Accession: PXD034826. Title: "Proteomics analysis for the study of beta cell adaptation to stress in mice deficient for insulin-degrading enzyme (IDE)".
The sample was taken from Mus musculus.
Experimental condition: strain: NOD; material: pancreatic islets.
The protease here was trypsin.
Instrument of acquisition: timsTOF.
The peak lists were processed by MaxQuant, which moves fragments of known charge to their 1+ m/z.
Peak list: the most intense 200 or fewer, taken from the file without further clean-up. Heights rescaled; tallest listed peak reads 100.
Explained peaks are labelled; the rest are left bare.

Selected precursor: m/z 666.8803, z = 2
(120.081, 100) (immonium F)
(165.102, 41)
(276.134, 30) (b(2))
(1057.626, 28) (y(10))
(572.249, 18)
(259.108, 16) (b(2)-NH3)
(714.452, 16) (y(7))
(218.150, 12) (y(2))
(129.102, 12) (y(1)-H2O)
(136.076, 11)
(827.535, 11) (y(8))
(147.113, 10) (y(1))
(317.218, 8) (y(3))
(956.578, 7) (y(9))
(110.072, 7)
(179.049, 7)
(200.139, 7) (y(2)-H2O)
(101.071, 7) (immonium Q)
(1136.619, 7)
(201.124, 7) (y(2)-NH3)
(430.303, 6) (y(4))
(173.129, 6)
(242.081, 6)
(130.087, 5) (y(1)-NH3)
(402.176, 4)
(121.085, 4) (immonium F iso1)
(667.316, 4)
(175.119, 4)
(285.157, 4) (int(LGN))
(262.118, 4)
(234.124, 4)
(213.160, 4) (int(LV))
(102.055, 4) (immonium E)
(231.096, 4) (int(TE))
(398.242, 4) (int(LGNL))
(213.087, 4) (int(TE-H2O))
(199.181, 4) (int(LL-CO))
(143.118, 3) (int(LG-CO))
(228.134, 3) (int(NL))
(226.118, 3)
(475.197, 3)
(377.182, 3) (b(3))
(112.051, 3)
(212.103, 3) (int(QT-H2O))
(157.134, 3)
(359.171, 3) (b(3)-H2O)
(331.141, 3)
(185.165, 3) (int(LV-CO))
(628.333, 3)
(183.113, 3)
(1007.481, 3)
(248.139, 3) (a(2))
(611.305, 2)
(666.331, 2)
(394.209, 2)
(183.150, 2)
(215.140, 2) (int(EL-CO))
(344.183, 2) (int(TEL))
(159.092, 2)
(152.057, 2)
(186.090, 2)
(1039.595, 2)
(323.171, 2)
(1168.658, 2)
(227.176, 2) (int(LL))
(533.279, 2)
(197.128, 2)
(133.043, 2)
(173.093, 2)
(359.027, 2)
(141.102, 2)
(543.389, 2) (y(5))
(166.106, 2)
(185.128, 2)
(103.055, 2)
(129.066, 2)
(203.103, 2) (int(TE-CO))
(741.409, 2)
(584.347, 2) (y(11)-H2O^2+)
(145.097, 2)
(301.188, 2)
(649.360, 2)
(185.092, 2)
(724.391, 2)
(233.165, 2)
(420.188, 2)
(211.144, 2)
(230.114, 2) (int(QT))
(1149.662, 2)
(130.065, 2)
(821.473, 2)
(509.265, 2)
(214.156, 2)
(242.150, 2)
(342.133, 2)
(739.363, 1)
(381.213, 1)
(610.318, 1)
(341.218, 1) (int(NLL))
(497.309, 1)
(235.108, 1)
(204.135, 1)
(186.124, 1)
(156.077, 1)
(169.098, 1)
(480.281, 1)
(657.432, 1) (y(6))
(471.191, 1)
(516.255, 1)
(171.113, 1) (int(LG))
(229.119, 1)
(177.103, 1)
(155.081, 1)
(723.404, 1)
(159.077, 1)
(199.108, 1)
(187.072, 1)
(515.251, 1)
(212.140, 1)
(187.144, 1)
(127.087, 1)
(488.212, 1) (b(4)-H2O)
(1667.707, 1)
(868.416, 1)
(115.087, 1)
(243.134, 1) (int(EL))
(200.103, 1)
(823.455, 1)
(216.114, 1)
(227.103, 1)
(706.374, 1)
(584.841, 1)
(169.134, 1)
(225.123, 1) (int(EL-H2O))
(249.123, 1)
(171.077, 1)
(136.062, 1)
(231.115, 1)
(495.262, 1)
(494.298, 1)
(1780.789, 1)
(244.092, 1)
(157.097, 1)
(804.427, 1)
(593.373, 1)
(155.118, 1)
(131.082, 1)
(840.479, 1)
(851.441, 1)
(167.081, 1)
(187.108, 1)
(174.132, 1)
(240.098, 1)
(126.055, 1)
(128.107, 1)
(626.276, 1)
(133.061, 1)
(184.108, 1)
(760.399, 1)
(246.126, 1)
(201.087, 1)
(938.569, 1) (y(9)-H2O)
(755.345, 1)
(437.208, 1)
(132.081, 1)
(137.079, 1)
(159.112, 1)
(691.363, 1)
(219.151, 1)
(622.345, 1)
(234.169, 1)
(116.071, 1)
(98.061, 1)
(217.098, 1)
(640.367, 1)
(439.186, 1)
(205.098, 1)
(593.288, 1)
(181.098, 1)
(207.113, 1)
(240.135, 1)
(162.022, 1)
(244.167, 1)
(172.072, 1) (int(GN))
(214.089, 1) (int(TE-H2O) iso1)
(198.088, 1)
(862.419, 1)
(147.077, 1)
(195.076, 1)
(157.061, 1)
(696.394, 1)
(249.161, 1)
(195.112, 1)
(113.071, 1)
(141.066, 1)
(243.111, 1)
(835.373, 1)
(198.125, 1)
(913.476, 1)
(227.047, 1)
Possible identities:
1. FQTELGNLLVAK (prob. 0.99)
Modifications: none
Calculated mass: 1331.7449 Da
Error: +0.9 ppm
Explained intensity: 55%
Bonds covered: 10 of 11
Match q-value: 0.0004
Protein match: Guanylate-binding protein 2 (Gbp2, Q9Z0E6)
Order not fixed by the main ion series: F1-Q2